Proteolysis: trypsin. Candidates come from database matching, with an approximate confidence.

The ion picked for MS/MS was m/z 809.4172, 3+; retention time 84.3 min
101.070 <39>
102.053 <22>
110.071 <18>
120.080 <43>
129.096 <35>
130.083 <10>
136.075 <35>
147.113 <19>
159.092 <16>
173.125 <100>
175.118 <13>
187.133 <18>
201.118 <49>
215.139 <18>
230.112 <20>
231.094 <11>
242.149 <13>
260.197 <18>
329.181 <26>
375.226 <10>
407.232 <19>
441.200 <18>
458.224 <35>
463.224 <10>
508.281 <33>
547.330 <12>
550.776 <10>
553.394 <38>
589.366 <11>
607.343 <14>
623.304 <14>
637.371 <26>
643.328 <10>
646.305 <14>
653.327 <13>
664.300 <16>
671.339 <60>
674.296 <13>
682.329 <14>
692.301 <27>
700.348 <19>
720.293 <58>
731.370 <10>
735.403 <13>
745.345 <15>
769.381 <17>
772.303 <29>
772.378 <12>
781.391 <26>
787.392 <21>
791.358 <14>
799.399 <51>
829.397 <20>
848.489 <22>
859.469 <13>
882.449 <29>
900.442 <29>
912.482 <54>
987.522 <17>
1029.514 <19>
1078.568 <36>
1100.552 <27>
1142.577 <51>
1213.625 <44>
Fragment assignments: 147.113 -> y1 +K | 260.197 -> y2 +L | 407.232 -> y3 +M(ox) | 508.281 -> y4 +T | 671.339 -> y5 +Y | 799.399 -> y6 +Q | 912.482 -> y7 +I | 1142.577 -> y9 +TE | 329.181 -> b3 +SIQ | 458.224 -> b4 +E | 700.348 -> b6 +IE | 787.392 -> b7 +S | 1029.514 -> b9 +LE | 1100.552 -> b10 +A | 1213.625 -> b11 +L | 607.343 -> y5-CH4SO | 653.327 -> y5-H2O | 735.403 -> y6-CH4SO | 781.391 -> y6-H2O | 848.489 -> y7-CH4SO | 441.200 -> b4-NH3 | 682.329 -> b6-H2O | 769.381 -> b7-H2O | 882.449 -> b8-H2O | 173.125 -> a2 | 242.149 -> IQ internal | 101.070 -> imm. Q | 136.075 -> imm. Y
Ranked matches:
1. SIQEIESLEALATEIQYTM(ox)LK	confident
Modified residues: oxidation on M19
Monoisotopic mass: 2425.2298 Da
Error: -0.0 ppm
Bond coverage: 15 of 20
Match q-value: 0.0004
Order not shown by the fragments: S1-Q3, I5-E6, L8-E9, T13-E14